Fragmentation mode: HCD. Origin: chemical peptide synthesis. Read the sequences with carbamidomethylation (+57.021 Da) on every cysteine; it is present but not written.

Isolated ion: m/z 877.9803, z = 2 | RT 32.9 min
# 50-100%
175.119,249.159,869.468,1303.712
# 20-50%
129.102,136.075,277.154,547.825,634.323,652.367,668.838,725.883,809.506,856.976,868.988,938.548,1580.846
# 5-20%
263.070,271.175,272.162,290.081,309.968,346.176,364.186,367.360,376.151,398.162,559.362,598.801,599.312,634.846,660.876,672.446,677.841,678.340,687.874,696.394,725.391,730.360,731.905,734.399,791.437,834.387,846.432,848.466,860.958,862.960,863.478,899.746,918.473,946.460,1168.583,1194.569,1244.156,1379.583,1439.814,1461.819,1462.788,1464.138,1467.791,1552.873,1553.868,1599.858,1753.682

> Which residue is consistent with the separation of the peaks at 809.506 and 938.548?
The gap equals 129.042 and corresponds to glutamate (E), which has a residue mass of 129.043.

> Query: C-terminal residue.
R, that is, arginine.

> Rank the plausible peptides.
1. YLSAPEREHLASLIR | 99%

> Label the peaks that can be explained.
ion	m/z
y(1) +R	175.119
y(5)	559.362
y(6) +L	672.446
y(7) +H	809.506
y(8) +E	938.548
y(9)^2+ +R	547.825
y(11)^2+ +PE	660.876
y(12)^2+ +A	696.394
b(2) +YL	277.154
b(3) +S	364.186
b(8)	946.460
b(10)^2+ +HL	598.801
b(11)^2+ +A	634.323
b(12)^2+ +S	677.841
b(14) +LI	1580.846
y(2)-NH3	271.175
y(11)-NH3	1303.712
y(11)-NH3^2+	652.367
y(12)-NH3^2+	687.874
b(3)-H2O	346.176
b(12)-H2O^2+	668.838
b(13)-H2O^2+	725.391
b(13)-NH3^2+	725.883
a(2)	249.159
a(8)	918.473
parent-H2O^2+	868.988
parent-NH3^2+	869.468
int LSA	272.162
imm Y	136.075
b(12)^2+ 13C	678.340

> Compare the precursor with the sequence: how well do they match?
m/z (calc) = 877.9810; error = -0.8 ppm.

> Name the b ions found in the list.
b2, b3, b8, b10, b11, b12 and b14.

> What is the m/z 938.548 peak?
m/z 938.548 = y(8); the last 8 residues (EHLASLIR), charge 1+.

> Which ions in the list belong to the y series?
y1, y5, y6, y7, y8, y9, y11 and y12.